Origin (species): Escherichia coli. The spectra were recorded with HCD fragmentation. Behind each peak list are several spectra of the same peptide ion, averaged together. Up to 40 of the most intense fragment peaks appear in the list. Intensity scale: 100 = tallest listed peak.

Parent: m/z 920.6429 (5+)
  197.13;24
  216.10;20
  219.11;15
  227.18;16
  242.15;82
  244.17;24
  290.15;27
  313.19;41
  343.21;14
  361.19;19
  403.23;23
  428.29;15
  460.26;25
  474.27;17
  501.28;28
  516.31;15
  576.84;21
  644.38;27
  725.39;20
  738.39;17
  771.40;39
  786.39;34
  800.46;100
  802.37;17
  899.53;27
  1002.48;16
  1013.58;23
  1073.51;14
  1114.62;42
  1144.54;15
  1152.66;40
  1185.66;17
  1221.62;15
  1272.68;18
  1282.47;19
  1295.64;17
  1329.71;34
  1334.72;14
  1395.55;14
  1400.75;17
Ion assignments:
343.21 y3 +PAR
771.40 y7
1295.64 b11
197.13 b2-H2O
ID: TIDRIESFFGELGFTVATGPEIEDDYHN[+0.9840]FDALNIPGHHPAR (unlikely, 35%) / TIDRIESFFGELGFTVATGPEIEDDYHNFDALN[+0.9840]IPGHHPAR (unlikely, 25%) / something else (possible, 40%)
Same sequence; the site is what is uncertain.